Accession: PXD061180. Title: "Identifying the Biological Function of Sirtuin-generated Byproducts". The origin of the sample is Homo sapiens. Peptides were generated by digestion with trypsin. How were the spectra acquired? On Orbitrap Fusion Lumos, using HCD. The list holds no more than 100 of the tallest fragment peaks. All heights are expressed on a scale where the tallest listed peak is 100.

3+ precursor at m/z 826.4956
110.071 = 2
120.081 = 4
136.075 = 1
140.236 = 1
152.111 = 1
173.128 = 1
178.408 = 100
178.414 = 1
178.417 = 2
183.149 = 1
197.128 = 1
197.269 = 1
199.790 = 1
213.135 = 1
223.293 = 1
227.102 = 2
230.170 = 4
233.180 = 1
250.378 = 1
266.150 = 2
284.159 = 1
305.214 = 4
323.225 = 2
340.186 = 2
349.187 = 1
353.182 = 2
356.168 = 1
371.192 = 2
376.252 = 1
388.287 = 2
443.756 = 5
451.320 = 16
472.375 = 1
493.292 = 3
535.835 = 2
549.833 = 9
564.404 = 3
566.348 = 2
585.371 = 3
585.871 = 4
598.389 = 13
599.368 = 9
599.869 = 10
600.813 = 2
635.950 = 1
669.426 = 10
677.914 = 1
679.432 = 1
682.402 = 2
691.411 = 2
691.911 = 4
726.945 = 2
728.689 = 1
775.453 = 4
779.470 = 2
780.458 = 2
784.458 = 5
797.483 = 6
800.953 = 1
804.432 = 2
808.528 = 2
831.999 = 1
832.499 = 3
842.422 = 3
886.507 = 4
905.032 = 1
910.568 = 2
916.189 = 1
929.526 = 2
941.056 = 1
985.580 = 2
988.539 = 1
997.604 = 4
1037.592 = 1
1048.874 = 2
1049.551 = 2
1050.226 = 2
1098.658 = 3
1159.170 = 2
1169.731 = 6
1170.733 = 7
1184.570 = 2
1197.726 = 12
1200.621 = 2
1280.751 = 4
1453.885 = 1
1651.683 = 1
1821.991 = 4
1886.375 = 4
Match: [TMTpro]-NRPVDVLVPSVSLQAFK[TMTpro], confident, 99%
Modified residues: a TMTpro tag on the N-terminus and a TMTpro tag on K17
Chemical formula: C101[13C]14H191N25[15N]4O30
Theoretical neutral mass: 2476.4663 Da
Precursor mass error: -0.5 ppm
Matched intensity: 45%
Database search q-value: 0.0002
Order not shown by the fragments: N1-D5, P9-S10
Ion assignments:
451.320: y1
598.389: y2
669.426: y3
797.483: y4
910.568: y5
997.604: y6
1280.751: y9
886.507: b5
443.756: b5²⁺
985.580: b6
493.292: b6²⁺
1098.658: b7
549.833: b7²⁺
1197.726: b8
599.368: b8²⁺
691.411: b10²⁺
784.458: b12²⁺
905.032: b14²⁺
779.470: y4-H2O
780.458: y4-NH3
682.402: b10-H2O²⁺
775.453: b12-H2O²⁺
831.999: b13-H2O²⁺
1169.731: a8
266.150: VPS-H2O internal
284.159: VPS internal
371.192: PSVS internal
120.081: immonium F
305.214: whole tag
599.869: b8²⁺ iso1
691.911: b10²⁺ iso1
1170.733: a8 iso1